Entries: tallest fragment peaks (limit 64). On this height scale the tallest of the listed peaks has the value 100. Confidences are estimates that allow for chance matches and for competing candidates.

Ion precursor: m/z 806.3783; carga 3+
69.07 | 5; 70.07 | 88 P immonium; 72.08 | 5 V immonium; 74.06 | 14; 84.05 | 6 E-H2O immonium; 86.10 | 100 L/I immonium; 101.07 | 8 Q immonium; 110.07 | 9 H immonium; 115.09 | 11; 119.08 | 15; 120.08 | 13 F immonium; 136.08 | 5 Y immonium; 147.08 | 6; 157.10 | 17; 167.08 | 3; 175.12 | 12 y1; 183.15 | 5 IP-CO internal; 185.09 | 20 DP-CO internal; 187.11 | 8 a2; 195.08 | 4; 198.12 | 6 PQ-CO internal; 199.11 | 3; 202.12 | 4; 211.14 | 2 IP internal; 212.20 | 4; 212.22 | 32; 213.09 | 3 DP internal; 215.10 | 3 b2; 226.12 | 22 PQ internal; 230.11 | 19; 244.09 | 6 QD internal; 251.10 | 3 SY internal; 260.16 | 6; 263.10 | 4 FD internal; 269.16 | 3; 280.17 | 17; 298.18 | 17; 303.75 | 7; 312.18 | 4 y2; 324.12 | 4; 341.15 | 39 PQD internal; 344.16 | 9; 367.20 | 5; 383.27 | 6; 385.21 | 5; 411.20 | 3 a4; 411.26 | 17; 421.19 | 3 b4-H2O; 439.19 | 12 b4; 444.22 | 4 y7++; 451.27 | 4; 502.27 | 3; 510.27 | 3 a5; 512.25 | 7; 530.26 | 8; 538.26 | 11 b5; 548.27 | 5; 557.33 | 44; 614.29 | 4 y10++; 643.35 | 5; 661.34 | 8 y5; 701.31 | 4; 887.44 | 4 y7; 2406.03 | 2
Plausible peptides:
1. DVSHVYNFDIPQDPESYVHR: 0.90
Molecular formula: C108H153N29O35 | Monoisotopic mass: 2416.1084 Da | Mass error: +1.9 ppm | Bond coverage: 8 of 19 | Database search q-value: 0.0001 | Neutral mass: 2416.113 Da

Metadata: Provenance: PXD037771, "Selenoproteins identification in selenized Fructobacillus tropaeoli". Derived from Fructobacillus tropaeoli. The study examines how the lactic acid bacterium Fructobacillus tropaeoli CRL 2034 makes selenoproteins. Cells were grown with 0 or 5 ppm selenium, and their cell-free extracts were separated by size-exclusion chromatography with selenium detection by ICP-MS. The main selenium peak was then digested and analysed by shotgun proteomics. Sample conditions: strain: CRL 2034; material: cell-free extract; medium: MRSf; time: 24 h growth; extract: size-exclusion chromatography selenium peak fraction, trypsin digest. The protease here was trypsin. Instrument used: Q Exactive HF. Fragmentation used: HCD.